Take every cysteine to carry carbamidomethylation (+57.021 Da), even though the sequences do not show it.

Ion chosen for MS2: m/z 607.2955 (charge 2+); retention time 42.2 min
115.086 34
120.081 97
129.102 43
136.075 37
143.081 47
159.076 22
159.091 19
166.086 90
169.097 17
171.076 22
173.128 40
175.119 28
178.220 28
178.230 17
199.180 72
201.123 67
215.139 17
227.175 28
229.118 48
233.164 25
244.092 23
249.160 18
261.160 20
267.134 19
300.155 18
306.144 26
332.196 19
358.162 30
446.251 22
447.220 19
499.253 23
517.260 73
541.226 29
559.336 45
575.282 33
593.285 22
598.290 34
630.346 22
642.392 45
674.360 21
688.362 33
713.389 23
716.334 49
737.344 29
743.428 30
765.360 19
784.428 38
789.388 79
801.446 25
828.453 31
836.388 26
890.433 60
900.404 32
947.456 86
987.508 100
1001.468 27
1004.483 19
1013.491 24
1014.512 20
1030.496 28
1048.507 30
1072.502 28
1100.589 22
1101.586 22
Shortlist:
  RAFAIDDTGTF [0.99]
Precursor error: -0.9 ppm; Species: Homo sapiens
Marked peaks:
115.086 34 unassigned
120.081 97 immonium F
129.102 43 unassigned
136.075 37 unassigned
143.081 47 unassigned
159.076 22 unassigned
159.091 19 unassigned
166.086 90 y1
169.097 17 unassigned
171.076 22 unassigned
173.128 40 unassigned
175.119 28 unassigned
178.220 28 unassigned
178.230 17 unassigned
199.180 72 unassigned
201.123 67 unassigned
215.139 17 unassigned
227.175 28 unassigned
229.118 48 unassigned
233.164 25 unassigned
244.092 23 unassigned
249.160 18 unassigned
261.160 20 unassigned
267.134 19 y2
300.155 18 internal-AID
306.144 26 y3-H2O
332.196 19 internal-FAI
358.162 30 unassigned
446.251 22 b4
447.220 19 internal-FAID
499.253 23 unassigned
517.260 73 unassigned
541.226 29 unassigned
559.336 45 b5
575.282 33 unassigned
593.285 22 unassigned
598.290 34 p-H2O²⁺
630.346 22 unassigned
642.392 45 unassigned
674.360 21 b6
688.362 33 unassigned
713.389 23 unassigned
716.334 49 unassigned
737.344 29 unassigned
743.428 30 unassigned
765.360 19 unassigned
784.428 38 unassigned
789.388 79 b7
801.446 25 unassigned
828.453 31 unassigned
836.388 26 unassigned
890.433 60 b8
900.404 32 unassigned
947.456 86 b9
987.508 100 unassigned
1001.468 27 unassigned
1004.483 19 unassigned
1013.491 24 unassigned
1014.512 20 unassigned
1030.496 28 b10-H2O
1048.507 30 b10
1072.502 28 unassigned
1100.589 22 unassigned
1101.586 22 unassigned

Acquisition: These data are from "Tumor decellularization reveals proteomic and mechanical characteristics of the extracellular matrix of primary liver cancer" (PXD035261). The sample is from Homo sapiens. Digestion enzyme: trypsin. Measured on Orbitrap Fusion Lumos (HCD).